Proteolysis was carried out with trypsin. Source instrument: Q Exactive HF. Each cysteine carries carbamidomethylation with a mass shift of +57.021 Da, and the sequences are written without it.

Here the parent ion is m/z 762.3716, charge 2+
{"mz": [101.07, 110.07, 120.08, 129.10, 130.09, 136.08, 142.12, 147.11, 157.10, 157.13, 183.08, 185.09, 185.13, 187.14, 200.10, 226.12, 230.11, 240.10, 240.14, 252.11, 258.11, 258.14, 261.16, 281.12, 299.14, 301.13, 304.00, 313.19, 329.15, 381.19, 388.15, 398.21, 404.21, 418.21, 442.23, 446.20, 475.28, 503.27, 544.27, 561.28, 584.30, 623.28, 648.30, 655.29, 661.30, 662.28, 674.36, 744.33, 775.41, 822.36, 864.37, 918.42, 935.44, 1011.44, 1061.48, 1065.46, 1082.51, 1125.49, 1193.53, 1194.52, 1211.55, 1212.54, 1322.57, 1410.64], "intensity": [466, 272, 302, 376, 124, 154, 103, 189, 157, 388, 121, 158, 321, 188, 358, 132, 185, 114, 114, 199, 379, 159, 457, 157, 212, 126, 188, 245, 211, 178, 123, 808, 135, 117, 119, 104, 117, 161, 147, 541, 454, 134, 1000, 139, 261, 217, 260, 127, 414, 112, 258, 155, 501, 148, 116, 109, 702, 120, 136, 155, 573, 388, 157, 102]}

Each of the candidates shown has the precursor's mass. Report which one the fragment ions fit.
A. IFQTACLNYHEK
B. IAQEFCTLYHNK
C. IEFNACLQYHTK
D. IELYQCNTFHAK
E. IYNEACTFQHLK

Answer: B (IAQEFCTLYHNK).

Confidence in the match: 99%
Fragment ions: y(1) 147.11 | y(2) 261.16 | y(3) 398.21 | y(4) 561.28 | y(5) 674.36 | y(6) 775.41 | y(7) 935.44 | y(8) 1082.51 | y(9) 1211.55 | y(11) 1410.64 | b(2) 185.13 | b(3) 313.19 | b(4) 442.23 | y(1)-H2O 129.10 | y(1)-NH3 130.09 | y(3)-NH3 381.19 | y(7)-NH3 918.42 | y(9)-H2O 1193.53 | y(9)-NH3 1194.52 | y(10)-NH3 1322.57 | y(10)-H2O^2 661.30 | b(10)-H2O^2 623.28 | a(2) 157.13 | int AQ 200.10 | int QE-CO 230.11 | int QE-H2O 240.10 | int HN 252.11 | int QE 258.11 | int YH 301.13 | int AQE 329.15 | immonium Q 101.07 | immonium H 110.07 | immonium F 120.08 | immonium Y 136.08
Probable second peptide in the scan: LTPSNFTDPM(ox)QEK/2 at m/z 762.35, with y(3) 404.21 | y(5) 648.30 | y(7) 864.37 | y(8) 1011.44 | y(9) 1125.49